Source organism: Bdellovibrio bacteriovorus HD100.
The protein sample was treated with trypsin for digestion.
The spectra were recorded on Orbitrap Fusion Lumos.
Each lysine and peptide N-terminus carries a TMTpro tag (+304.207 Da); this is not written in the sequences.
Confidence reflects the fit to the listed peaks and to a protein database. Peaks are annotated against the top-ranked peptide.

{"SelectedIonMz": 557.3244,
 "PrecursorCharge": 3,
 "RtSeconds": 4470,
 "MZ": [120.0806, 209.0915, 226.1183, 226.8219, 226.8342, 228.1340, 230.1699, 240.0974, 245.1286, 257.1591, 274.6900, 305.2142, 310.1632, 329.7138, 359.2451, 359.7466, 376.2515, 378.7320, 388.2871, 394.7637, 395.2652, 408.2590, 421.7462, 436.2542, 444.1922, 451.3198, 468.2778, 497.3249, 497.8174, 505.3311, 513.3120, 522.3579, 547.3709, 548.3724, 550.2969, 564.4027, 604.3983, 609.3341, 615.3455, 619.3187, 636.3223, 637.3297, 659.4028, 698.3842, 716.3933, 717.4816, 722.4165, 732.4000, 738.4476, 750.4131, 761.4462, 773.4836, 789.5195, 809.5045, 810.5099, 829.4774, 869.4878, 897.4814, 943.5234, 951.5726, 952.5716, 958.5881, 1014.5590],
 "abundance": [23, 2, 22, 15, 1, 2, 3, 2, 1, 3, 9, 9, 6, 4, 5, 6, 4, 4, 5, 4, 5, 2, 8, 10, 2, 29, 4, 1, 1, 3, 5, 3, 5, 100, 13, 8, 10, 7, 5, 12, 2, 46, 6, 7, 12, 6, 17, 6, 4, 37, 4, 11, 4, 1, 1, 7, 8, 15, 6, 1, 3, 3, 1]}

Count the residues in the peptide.
The peptide has 9 residues.

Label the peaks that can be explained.
y1 +K (451.3198); y2 +P (548.3724); y2 2+ (274.6900); y4 +PQ (773.4836); b1 +M (436.2542); b2 +N (550.2969); b3 +S (637.3297); b4 +L (750.4131); b5 +F (897.4814); y3-NH3 (659.4028); y4-NH3 2+ (378.7320); b3-H2O (619.3187); b4-H2O (732.4000); a1 (408.2590); a3 (609.3341); a4 (722.4165); a5 (869.4878); int PQ (226.1183); int FP (245.1286); immonium F (120.0806); cleaved tag (305.2142)

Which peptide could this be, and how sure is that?
1) MNSLFPQPK [99%]
Looks chimeric with: VTVLAASSALK (3+, m/z 556.69): b2 (505.3311); y2 (564.4027); b3 (604.3983); b4 (717.4816); y5 (809.5045); y7 (951.5726)